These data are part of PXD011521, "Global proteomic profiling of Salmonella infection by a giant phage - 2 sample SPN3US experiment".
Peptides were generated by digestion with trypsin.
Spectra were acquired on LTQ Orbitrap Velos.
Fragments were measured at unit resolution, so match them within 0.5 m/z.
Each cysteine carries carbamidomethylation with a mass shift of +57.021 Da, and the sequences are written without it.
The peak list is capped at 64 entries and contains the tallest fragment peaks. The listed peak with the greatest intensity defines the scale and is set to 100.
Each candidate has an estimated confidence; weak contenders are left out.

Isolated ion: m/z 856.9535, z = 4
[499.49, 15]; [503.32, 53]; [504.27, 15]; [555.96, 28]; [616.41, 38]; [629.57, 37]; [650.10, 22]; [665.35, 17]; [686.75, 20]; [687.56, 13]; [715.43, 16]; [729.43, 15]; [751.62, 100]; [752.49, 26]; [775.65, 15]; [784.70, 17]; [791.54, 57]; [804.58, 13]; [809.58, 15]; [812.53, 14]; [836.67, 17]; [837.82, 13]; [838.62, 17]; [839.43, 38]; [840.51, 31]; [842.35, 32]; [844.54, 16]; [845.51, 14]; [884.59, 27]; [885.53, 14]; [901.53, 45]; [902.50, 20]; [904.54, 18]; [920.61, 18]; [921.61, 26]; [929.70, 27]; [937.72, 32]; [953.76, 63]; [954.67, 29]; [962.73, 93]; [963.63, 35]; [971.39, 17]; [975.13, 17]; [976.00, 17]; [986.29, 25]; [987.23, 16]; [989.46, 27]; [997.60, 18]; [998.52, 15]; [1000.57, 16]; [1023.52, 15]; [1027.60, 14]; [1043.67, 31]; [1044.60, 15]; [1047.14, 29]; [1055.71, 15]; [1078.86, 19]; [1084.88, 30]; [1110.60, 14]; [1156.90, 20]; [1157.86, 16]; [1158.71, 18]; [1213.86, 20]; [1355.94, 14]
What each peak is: 503.32: y4; 616.41: y5; 715.43: y6; 844.54: y7; 901.53: y8; 1000.57: y9; 784.70: y14++; 962.73: y18++; 1084.88: y20++; 884.59: b8; 997.60: b9; 499.49: b9++; 1110.60: b10; 555.96: b10++; 629.57: b11++; 751.62: b13++; 929.70: b17++; 986.29: b18++; 1043.67: b19++; 1156.90: b21++; 1355.94: b25++; 920.61: b17-H2O++; 504.27: y4 isotope; 885.53: b8 isotope; 902.50: y8 isotope; 998.52: b9 isotope
ID: ALAM[+15.9949]RPEVILFDEPTSALDPELVGEVLNTIR
How sure: 0.99
Mods: oxidation on M4
Elemental formula: C152H250N38O49S
Calculated monoisotopic mass: 3423.7960 Da
Error: -3.2 ppm
Bonds covered: 15 of 30
Residues the ladder does not order: A1-V8, D12-E13, P14-A17, P20-E21, N28-R31